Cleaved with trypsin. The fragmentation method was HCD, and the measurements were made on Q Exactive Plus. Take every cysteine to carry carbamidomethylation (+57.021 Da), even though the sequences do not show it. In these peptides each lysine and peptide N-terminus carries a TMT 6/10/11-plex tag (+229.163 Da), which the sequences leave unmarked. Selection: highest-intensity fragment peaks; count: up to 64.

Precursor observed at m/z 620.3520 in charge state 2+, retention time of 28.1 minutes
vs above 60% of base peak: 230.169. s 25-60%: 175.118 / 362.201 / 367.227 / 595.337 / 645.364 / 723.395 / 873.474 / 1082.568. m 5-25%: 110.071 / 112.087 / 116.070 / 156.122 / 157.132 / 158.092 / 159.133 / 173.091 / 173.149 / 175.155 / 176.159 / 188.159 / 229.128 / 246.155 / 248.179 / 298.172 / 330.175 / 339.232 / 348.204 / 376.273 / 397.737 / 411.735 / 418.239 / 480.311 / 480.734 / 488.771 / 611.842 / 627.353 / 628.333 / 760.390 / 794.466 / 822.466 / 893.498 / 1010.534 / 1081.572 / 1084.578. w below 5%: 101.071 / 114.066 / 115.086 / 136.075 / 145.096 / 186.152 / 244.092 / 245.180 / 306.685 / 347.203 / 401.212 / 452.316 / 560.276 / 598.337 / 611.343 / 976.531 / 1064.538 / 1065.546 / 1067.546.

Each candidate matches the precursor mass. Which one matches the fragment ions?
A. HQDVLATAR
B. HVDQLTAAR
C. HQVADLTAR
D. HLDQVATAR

HLDQVATAR, labeled D. Matched b and y ion counts: 9 for A, 7 for B, 6 for C and 15 for D.

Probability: 0.99
Fragment annotation:
175.12 → y1
246.16 → y2
347.20 → y3
418.24 → y4
645.36 → y6
760.39 → y7
873.47 → y8
367.23 → b1
480.31 → b2
595.34 → b3
723.40 → b4
362.20 → b4++
822.47 → b5
411.74 → b5++
893.50 → b6
158.09 → y1-NH3
229.13 → y2-NH3
330.18 → y3-NH3
401.21 → y4-NH3
627.35 → y6-H2O
628.33 → y6-NH3
976.53 → b7-H2O
488.77 → b7-H2O++
339.23 → a1
452.32 → a2
794.47 → a5
611.34 → precursor-H2O++
611.84 → precursor-NH3++
145.10 → AT-CO internal
173.09 → AT internal
244.09 → DQ internal
101.07 → immonium Q
110.07 → immonium H
112.09 → immonium R-NH3
230.17 → tag ion